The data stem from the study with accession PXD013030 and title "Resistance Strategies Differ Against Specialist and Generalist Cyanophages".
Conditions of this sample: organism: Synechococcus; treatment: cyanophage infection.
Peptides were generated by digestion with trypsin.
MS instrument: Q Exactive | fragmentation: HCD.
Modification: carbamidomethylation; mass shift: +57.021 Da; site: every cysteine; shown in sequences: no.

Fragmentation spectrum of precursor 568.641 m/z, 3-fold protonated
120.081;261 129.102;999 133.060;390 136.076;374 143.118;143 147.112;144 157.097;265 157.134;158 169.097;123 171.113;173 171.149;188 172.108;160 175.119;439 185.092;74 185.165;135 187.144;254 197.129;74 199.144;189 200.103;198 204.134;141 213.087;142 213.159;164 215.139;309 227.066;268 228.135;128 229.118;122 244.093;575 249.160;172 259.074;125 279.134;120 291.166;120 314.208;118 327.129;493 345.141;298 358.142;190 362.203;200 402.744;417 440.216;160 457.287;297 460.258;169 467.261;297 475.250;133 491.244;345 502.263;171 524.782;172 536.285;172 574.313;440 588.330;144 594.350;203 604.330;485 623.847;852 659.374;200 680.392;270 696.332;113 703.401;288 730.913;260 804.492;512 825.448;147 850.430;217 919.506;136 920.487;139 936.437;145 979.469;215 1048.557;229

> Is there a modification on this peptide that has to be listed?
No.

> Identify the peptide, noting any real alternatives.
DQTIVVEDPIHGPKR
Match probability: 99%

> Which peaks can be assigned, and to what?
175.119 = y1; 457.287 = y4; 594.350 = y5; 804.492 = y7; 402.744 = y7^2+; 919.506 = y8; 460.258 = y8^2+; 1048.557 = y9; 524.782 = y9^2+; 574.313 = y10^2+; 623.847 = y11^2+; 680.392 = y12^2+; 730.913 = y13^2+; 244.093 = b2; 345.141 = b3; 227.066 = b2-17; 327.129 = b3-18; 440.216 = b4-18; 979.469 = b9-18; 171.149 = int. VV-28; 185.092 = int. DP-28; 185.165 = int. IV-28; 187.144 = int. TI-28; 197.129 = int. TI-18; 199.144 = int. VV; 213.087 = int. DP; 213.159 = int. IV; 215.139 = int. TI; 229.118 = int. VE; 314.208 = int. TIV

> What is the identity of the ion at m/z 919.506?
m/z 919.506 = y8; the last 8 residues (DPIHGPKR), charge 1+.

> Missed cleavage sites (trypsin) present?
1 (after K14).

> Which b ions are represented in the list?
b2 and b3.

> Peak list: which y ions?
y1, y4, y5, y7, y8, y9, y10, y11, y12 and y13.